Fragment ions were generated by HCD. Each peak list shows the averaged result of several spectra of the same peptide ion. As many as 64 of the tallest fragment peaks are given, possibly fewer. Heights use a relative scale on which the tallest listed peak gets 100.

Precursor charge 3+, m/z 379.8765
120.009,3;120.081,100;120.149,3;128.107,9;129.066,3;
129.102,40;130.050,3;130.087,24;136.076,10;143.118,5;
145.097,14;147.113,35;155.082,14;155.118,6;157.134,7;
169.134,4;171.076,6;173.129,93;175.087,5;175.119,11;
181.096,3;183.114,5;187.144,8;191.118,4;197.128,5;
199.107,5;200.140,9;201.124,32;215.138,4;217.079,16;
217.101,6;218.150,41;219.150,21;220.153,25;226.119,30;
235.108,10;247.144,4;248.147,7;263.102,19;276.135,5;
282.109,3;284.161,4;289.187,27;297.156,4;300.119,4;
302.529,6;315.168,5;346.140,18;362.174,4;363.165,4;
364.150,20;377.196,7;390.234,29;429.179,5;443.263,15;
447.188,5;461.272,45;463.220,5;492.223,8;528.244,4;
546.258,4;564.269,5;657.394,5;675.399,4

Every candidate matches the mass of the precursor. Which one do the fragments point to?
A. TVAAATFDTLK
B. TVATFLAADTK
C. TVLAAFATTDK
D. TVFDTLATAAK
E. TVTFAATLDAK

Option D, TVFDTLATAAK. Per candidate, the matched b and y ions number 2 for A, 2 for B, 3 for C, 10 for D and 3 for E.

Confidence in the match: 0.99
Fragment matches: immonium F at 120.081; a2 at 173.129; y5 at 461.272; y2 at 218.150; y1-H2O at 129.102; y1 at 147.113; b2 at 201.124; y4 at 390.234; y3 at 289.187; y1-NH3 at 130.087; VF-CO internal at 219.150; FDT internal at 364.150; FD internal at 263.102; FDT-H2O internal at 346.140; DT internal at 217.079; y5-H2O at 443.263; y3 2+ at 145.097; FD-CO internal at 235.108; y2-H2O at 200.140; TL-CO internal at 187.144; ATAA internal at 315.168; TL-H2O internal at 197.128; b2-H2O at 183.114; b5 at 564.269; b4 at 463.220; y7-H2O at 657.394; b5-H2O at 546.258; VFD internal at 362.174; VF internal at 247.144; y7 at 675.399; TL internal at 215.138